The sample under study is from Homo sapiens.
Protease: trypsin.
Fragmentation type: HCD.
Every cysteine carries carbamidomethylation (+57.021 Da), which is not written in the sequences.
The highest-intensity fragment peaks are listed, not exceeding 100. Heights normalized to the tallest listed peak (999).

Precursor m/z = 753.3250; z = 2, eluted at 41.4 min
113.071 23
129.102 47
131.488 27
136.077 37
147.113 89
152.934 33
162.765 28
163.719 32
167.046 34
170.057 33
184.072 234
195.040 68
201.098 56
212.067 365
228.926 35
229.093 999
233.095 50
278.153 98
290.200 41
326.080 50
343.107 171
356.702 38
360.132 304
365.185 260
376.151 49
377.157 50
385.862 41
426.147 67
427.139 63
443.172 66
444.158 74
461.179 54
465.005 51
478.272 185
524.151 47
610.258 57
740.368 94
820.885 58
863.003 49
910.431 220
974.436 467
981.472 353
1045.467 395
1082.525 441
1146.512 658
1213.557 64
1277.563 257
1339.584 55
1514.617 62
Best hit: NNMTASM[Oxidation]FDLSMK (99%)
PTMs: oxidation on M7; Formula: C61H100N16O22S3; Precursor mass error: -0.4 ppm; Neutral mass: 1504.635 Da; Stretches of unproven order: S6-M7, F8-D9
Assigned peaks: y1-H2O+ = 129.102 | y1+ = 147.113 | a2+ = 201.098 | b2-NH3+ = 212.067 | b2+ = 229.093 | int. MT = 233.095 | y2+ = 278.153 | b3-NH3+ = 343.107 | b3+ = 360.132 | y3+ = 365.185 | b4-H2O+ = 443.172 | b4-NH3+ = 444.158 | b4+ = 461.179 | y4+ = 478.272 | y6+ = 740.368 | y8-CH4SO+ = 910.431 | y8+ = 974.436 | y9-CH4SO+ = 981.472 | y9+ = 1045.467 | y10-CH4SO+ = 1082.525 | y10+ = 1146.512 | y11-CH4SO+ = 1213.557 | y11+ = 1277.563